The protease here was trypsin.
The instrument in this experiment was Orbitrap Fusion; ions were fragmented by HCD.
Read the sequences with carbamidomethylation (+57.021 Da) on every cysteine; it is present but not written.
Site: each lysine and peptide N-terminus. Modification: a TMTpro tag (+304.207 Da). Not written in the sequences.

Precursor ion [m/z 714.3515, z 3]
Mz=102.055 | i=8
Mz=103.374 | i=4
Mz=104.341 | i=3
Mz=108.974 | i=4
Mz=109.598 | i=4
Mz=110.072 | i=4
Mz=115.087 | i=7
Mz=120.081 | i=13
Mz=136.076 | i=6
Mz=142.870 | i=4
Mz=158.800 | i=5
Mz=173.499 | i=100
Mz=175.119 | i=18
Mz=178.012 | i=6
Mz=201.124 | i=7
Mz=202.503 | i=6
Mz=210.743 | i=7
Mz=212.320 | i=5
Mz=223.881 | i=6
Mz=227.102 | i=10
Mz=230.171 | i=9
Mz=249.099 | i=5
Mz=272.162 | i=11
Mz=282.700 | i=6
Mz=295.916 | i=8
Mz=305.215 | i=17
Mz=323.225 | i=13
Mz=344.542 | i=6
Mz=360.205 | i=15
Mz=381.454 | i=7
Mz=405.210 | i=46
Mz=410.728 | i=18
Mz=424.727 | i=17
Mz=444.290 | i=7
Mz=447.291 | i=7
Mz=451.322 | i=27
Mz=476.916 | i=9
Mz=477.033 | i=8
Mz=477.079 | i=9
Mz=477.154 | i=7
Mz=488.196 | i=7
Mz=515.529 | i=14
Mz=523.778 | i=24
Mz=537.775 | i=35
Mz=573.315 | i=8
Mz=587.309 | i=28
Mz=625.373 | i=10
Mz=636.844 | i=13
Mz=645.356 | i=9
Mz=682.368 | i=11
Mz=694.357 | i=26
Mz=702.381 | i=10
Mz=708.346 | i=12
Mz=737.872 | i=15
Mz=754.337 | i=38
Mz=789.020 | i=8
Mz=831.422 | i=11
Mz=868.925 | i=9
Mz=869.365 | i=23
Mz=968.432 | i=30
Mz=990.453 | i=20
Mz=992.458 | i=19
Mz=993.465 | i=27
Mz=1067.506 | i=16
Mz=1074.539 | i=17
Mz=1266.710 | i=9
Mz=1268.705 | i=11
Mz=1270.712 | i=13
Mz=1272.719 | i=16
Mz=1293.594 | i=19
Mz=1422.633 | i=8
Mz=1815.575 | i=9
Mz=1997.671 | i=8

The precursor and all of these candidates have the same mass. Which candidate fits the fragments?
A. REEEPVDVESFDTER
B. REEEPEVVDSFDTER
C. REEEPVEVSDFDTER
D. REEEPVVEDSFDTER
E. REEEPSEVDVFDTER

The answer is B.

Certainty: 99%
Explained peaks:
m/z 102.06: Imm-E
m/z 120.08: Imm-F
m/z 175.12: y1+
m/z 227.10: internal EP
m/z 305.22: cleaved tag
m/z 360.21: b3++
m/z 405.21: y3+
m/z 424.73: b4++
m/z 537.78: b6++
m/z 587.31: b7++
m/z 636.84: b8++
m/z 694.36: b9++
m/z 702.38: b3-NH3+
m/z 708.35: p-H2O+++
m/z 737.87: b10++
m/z 754.34: y6+
m/z 831.42: b4-NH3+
m/z 868.93: b12++
m/z 869.37: y7+
m/z 968.43: y8+
m/z 1067.51: y9+
m/z 1074.54: b6+
m/z 1293.59: y11+
m/z 1422.63: y12+